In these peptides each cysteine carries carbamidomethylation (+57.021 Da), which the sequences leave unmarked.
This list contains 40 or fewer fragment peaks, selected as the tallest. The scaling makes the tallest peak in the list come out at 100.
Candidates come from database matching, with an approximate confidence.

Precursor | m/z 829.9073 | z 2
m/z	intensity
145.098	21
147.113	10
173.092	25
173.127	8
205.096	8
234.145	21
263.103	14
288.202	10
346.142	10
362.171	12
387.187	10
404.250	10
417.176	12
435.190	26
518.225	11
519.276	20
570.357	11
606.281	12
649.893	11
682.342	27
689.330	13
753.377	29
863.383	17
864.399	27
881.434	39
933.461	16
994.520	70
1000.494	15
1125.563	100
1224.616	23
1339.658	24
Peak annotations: y1 = 147.113, y2 = 234.145, y4 = 404.250, y5 = 519.276, y6 = 682.342, y7 = 753.377, y8 = 881.434, y9 = 994.520, y10 = 1125.563, y11 = 1224.616, y12 = 1339.658, b2 = 173.092, b4 = 435.190, y8-NH3 = 864.399, b4-H2O = 417.176, a2 = 145.098, int. FD = 263.103, int. DVM = 346.142, int. FDV = 362.171
Potential peptides:
1. TAFDVMLQAYDAVSK (prob. 0.99)
Modifications: none | Mass error: -1.3 ppm | Share of listed intensity explained: 78% | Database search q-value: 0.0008 | Species: Arabidopsis thaliana | Precursor neutral mass: 1657.800 Da | Residues whose order the peaks leave open: T1-A2, A12-V13

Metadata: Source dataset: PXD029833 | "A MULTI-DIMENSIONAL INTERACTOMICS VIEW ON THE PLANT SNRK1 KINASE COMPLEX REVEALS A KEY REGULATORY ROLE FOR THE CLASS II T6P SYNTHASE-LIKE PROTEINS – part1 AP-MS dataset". The sample originates from Arabidopsis thaliana. Proteolysis was carried out with trypsin.